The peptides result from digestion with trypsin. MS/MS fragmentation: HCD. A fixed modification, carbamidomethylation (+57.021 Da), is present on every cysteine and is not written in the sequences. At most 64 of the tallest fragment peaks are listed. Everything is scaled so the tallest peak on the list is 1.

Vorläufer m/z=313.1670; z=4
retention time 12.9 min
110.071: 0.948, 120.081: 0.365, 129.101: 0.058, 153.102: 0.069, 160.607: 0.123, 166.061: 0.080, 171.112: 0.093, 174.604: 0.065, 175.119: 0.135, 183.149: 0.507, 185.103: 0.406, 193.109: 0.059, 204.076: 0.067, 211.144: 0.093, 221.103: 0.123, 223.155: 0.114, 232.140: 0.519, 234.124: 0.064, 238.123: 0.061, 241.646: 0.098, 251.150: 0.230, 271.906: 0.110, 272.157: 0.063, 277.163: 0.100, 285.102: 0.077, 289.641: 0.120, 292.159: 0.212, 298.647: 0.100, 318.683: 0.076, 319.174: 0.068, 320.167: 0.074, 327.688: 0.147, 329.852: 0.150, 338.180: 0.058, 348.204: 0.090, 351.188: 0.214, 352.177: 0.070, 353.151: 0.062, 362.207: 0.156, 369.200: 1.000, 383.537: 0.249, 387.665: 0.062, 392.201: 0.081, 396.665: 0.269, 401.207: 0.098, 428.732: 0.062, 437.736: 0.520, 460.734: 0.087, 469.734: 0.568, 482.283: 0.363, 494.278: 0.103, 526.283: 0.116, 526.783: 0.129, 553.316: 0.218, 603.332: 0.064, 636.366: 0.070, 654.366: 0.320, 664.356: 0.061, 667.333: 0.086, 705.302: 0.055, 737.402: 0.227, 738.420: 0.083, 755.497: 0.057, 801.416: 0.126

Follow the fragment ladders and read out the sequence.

Precursor record: m/z 313.1670 | charge 4+ | neutral mass 1248.639 Da.

Take water plus a proton (19.018) as the start and read the y series from the C-terminus:
y1 175.119: +156.101 = R
y2 232.140: +57.021 = G
y3 369.200: +137.060 = H
y4 482.283: +113.083 = L/I
y5 553.316: +71.033 = A
y6 654.366: +101.050 = T
y7 801.416: +147.050 = M(+15.99)
From the last y ion to the whole peptide (MH+): 448.23 = residues left unassigned

These singly charged ions give only part of the sequence: [gap 448.23]M[Oxidation]TALHGR. L is written for L/I.

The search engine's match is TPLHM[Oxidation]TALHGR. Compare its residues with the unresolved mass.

448.23 = TPLH (calculated 448.243)
Its calculated mass is 1248.640 Da, and the precursor gives 1248.639.

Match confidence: 99%
Ions assigned: 175.119 (y1), 232.140 (y2), 369.200 (y3), 185.103 (y3++), 482.283 (y4), 241.646 (y4++), 553.316 (y5), 277.163 (y5++), 654.366 (y6), 327.688 (y6++), 801.416 (y7), 401.207 (y7++), 469.734 (y8++), 526.283 (y9++), 351.188 (y9+++), 383.537 (y10+++), 298.647 (b5++), 352.177 (y3-NH3), 636.366 (y6-H2O), 318.683 (y6-H2O++), 319.174 (y6-NH3++), 737.402 (y7-CH4SO), 392.201 (y7-H2O++), 437.736 (y8-CH4SO++), 460.734 (y8-H2O++), 494.278 (y9-CH4SO++), 289.641 (b5-H2O++), 171.112 (a2), 183.149 (internal PL-CO), 211.144 (internal PL), 223.155 (internal LH-CO), 251.150 (internal LH), 285.102 (internal HM[Oxidation]), 348.204 (internal PLH), 110.071 (imm H), 526.783 (y9++ isotope)